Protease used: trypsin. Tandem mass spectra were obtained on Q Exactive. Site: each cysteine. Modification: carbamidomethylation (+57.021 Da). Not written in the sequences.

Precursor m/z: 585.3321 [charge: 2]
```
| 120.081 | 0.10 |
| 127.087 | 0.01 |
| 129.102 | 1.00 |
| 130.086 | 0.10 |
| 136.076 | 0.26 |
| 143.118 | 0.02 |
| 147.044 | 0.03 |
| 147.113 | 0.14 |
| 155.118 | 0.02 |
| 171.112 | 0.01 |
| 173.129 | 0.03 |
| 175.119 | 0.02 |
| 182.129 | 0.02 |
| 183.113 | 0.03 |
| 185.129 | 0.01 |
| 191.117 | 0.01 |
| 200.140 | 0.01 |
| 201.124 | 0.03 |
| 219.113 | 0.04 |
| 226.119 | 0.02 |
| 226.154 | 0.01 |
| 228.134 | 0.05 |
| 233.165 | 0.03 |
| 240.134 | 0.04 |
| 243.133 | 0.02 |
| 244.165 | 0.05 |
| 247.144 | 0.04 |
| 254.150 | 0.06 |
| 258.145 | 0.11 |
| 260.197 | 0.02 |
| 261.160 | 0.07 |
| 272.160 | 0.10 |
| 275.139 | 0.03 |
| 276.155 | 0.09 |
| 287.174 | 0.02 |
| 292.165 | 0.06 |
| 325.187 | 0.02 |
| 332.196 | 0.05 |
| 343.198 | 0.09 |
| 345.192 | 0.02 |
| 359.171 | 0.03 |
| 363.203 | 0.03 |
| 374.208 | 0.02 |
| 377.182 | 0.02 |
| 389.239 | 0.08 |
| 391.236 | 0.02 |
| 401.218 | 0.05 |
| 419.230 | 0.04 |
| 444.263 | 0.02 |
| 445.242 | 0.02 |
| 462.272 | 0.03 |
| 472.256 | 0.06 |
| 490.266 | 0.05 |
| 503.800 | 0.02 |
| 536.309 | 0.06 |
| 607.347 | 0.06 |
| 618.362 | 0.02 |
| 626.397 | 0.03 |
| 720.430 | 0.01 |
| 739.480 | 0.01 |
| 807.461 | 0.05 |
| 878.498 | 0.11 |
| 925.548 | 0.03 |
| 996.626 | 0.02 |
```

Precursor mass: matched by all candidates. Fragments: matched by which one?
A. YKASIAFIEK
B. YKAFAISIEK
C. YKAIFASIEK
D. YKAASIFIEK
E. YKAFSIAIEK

Answer: A

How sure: confident
Explained peaks: 147.11 -> y1+ | 276.16 -> y2+ | 389.24 -> y3+ | 536.31 -> y4+ | 607.35 -> y5+ | 720.43 -> y6+ | 807.46 -> y7+ | 878.50 -> y8+ | 503.80 -> y9++ | 292.17 -> b2+ | 363.20 -> b3+ | 129.10 -> y1-H2O+ | 130.09 -> y1-NH3+ | 258.15 -> y2-H2O+ | 275.14 -> b2-NH3+ | 345.19 -> b3-H2O+ | 254.15 -> int. ASI-H2O | 272.16 -> int. ASI | 332.20 -> int. IAF | 343.20 -> int. ASIA | 419.23 -> int. SIAF | 120.08 -> imm. F | 136.08 -> imm. Y